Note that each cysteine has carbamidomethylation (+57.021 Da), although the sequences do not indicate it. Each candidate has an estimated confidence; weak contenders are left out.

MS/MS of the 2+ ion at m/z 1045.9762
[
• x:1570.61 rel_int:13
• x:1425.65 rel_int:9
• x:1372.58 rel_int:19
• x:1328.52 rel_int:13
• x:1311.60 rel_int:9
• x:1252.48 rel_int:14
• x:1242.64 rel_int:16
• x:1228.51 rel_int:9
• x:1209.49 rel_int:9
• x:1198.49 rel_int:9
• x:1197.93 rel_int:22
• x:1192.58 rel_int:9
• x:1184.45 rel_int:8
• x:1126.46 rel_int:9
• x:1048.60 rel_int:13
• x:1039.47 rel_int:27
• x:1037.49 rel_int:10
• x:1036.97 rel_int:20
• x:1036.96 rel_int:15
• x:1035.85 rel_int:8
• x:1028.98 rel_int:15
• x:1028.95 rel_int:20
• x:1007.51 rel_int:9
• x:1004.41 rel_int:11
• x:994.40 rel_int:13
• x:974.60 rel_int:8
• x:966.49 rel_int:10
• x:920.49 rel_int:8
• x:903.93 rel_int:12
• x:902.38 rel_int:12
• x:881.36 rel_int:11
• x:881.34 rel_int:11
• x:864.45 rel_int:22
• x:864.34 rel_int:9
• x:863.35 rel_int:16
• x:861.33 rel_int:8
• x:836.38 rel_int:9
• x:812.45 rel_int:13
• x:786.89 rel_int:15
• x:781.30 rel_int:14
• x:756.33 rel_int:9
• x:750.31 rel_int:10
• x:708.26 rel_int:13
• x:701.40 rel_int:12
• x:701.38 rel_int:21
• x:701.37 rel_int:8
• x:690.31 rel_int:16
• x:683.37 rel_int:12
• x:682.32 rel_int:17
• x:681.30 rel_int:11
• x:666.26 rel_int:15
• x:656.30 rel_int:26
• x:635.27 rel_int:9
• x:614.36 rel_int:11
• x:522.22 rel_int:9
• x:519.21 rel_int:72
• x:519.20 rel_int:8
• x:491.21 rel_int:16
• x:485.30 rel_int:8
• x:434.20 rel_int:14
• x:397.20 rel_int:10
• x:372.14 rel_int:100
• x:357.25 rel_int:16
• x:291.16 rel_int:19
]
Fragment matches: y3 = 357.25, y4 = 485.30, y6 = 701.38, y7 = 864.45, y11 = 1311.60, y11^2 = 656.30, y12 = 1425.65, b3 = 372.14, b4 = 519.21, b5 = 666.26, b7 = 881.36, b9 = 1126.46, y6-18 = 683.37, y10-18 = 1192.58, b7-18 = 863.35, b7-17 = 864.34, b8-18 = 994.40, b10-18 = 1209.49, b11-18 = 1372.58, a4 = 491.21, parent-18^2 = 1036.96
Top candidate: [+42.0106]-AEEFFNTMNTYSEQPLK
Est. probability: 99%
Modified residues: acetylation on the N-terminus | Elemental formula: C93H135N21O32S | Monoisotopic mass: 2089.9303 Da | Taxon: Candidatus Lokiarchaeum | Observed mass: 2089.938 Da | Stretches of unproven order: A1-E3, M8-N9, S12-E13, P15-K17

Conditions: Organism: Candidatus Lokiarchaeum ossiferum. Conditions of this sample: material: formaldehyde-crosslinked cell lysate; treatment: anti-Lokiactin antibody pull-down; extract: immunoprecipitation, on-bead digest. The proteins had been digested by trypsin. MS instrument: timsTOF HT.